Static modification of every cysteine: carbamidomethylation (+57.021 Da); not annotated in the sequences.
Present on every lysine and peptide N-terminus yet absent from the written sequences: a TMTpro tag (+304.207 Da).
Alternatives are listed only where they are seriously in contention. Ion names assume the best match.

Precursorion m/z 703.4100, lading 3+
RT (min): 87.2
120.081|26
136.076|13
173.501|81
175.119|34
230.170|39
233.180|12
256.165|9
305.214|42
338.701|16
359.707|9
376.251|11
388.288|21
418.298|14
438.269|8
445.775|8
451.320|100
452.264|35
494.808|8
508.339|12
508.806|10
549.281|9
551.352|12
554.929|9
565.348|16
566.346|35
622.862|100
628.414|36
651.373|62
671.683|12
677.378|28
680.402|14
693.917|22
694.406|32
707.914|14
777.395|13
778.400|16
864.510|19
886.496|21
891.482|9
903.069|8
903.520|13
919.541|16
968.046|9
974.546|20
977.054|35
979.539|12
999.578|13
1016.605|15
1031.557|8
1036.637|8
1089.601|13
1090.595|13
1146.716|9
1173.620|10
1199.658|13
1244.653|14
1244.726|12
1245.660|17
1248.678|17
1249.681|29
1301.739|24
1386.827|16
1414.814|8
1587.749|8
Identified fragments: 451.32: y1+ +K; 566.35: y2+ +D; 694.41: y3+ +Q; 864.51: y5+ +GI; 979.54: y6+ +D; 418.30: b1+ +I; 903.52: b5+; 452.26: b5++; 1016.61: b6+ +L; 508.81: b6++; 565.35: b7++ +L; 1244.73: b8+ +D; 622.86: b8++; 1301.74: b9+ +G; 651.37: b9++; 1414.81: b10+ +I; 707.91: b10++; 677.38: y3-NH3+; 338.70: y3-H2O++; 628.41: b3-NH3+; 886.50: b5-NH3+; 999.58: b6-NH3+; 1386.83: a10+; 305.21: intact tag
Leading candidate: IRAEELLDGIQDK 99%
Formula: C80[13C]14H160N20[15N]4O29
Monoisotopic mass: 2107.2134 Da
Precursor error: -2.5 ppm
Explained intensity: 52%
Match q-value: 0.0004
Neutral mass: 2107.208 Da

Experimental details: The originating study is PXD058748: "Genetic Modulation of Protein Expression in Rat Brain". The sample material stems from Rattus norvegicus. Experimental condition: material: whole brain. Peptides were produced with trypsin as the protease. Instrument: Orbitrap Fusion; fragmentation: HCD.